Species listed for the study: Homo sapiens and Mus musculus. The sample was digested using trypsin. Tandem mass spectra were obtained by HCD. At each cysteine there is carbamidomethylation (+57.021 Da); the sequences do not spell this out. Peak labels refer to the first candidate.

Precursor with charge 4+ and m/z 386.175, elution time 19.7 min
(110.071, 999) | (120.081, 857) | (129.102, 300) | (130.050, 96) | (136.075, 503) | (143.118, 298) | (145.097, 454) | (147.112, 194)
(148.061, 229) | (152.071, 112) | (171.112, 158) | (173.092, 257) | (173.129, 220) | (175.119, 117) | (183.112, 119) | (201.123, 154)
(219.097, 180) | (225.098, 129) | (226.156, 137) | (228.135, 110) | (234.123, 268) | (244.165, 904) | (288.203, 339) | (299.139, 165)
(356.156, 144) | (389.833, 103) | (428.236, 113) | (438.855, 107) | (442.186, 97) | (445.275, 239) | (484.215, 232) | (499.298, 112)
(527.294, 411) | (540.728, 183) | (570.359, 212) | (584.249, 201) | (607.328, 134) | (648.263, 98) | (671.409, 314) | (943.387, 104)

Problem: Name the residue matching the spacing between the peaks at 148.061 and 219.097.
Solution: The separation is 71.036, consistent with alanine (A) at residue mass 71.037.

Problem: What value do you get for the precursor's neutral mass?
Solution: The value is 1540.671 Da, the product of (m/z − 1.00728) and 4.

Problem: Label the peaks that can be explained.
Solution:
| m/z | ion |
|---|---|
| 110.071 | imm. H |
| 120.081 | imm. F |
| 130.050 | y1-H2O |
| 136.075 | imm. Y |
| 148.061 | y1 |
| 219.097 | y2 |
| 228.135 | b2 |
| 356.156 | y3 |
| 389.833 | y10+++ |
| 438.855 | y11+++ |
| 540.728 | y9++ |
| 584.249 | y10++ |
| 648.263 | y5 |
| 943.387 | y8 |

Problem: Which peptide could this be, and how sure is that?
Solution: LNFSHGTHEYHAE
Match probability: 99%

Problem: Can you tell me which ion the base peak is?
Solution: Assignment for m/z 110.071: imm. H, i.e. the immonium ion of histidine.